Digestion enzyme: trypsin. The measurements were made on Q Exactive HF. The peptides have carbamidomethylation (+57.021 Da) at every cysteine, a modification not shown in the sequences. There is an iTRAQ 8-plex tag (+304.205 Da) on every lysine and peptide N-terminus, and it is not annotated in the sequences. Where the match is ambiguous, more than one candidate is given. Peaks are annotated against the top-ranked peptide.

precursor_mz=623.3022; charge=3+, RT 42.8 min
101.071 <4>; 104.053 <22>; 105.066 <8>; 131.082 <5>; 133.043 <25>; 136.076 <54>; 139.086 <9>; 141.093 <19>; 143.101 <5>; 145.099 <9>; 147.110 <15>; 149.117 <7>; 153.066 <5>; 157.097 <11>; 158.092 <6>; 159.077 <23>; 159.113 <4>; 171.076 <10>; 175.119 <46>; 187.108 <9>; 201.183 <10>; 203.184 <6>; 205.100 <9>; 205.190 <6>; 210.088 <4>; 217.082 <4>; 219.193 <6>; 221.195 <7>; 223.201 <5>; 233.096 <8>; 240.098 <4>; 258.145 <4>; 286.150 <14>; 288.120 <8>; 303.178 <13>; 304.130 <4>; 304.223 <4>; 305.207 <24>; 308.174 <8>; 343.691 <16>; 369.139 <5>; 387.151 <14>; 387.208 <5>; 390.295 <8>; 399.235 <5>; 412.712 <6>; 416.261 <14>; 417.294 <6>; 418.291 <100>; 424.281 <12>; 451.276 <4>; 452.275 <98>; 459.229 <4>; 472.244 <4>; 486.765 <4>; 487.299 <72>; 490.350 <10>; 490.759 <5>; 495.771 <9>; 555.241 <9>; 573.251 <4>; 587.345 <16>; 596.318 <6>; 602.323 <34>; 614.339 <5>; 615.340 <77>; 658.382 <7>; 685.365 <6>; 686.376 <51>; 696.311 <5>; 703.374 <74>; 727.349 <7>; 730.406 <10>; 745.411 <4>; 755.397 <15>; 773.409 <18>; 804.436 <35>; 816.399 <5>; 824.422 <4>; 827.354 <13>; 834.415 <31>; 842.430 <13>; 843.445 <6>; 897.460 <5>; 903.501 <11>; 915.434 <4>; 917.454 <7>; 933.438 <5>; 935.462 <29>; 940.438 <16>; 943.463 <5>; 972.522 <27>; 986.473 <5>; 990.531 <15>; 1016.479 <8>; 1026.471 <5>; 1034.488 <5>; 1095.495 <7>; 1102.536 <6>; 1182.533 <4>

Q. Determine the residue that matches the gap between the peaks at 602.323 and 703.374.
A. The observed gap, 101.051, agrees with the residue mass of threonine (T), 101.048.

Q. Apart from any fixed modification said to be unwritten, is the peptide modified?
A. No, none to report.

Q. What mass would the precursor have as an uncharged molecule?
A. Subtract 1.00728 from the m/z and multiply the result by 3: 1866.885 Da.

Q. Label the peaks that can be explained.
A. 175.119 [y1 +R], 303.178 [y2 +Q], 416.261 [y3 +L], 487.299 [y4 +A], 602.323 [y5 +D], 703.374 [y6 +T], 834.415 [y7 +M], 935.462 [y8 +T], 1095.495 [y9 +C], 1182.533 [y10 +S], 452.275 [b1 +F], 615.340 [b2 +Y], 686.376 [b3 +A], 773.409 [b4 +S], 933.438 [b5 +C], 1034.488 [b6 +T], 158.092 [y1-NH3], 286.150 [y2-NH3], 399.235 [y3-NH3], 685.365 [y6-H2O], 816.399 [y7-H2O], 917.454 [y8-H2O], 459.229 [y8-H2O(2+)], 755.397 [b4-H2O], 915.434 [b5-H2O], 1016.479 [b6-H2O], 424.281 [a1], 587.345 [a2], 658.382 [a3], 131.082 [internal-AS-CO], 159.077 [internal-AS], 205.100 [internal-TM-CO], 217.082 [internal-TD], 233.096 [internal-TM], 288.120 [internal-TDA], 101.071 [Imm-Q], 104.053 [Imm-M], 133.043 [Imm-C(cam)], 136.076 [Imm-Y]

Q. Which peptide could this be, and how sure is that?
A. {"FYASCTMTDALQR": "firm"}

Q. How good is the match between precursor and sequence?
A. Calculation gives m/z 623.3043, hence an error of -3.4 ppm.

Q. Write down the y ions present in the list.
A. y1, y2, y3, y4, y5, y6, y7, y8, y9 and y10.

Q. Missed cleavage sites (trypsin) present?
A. No missed cleavages.

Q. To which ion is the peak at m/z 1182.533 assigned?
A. The signal at m/z 1182.533 corresponds to y10, namely the last 10 residues (SCTMTDALQR), charge 1+.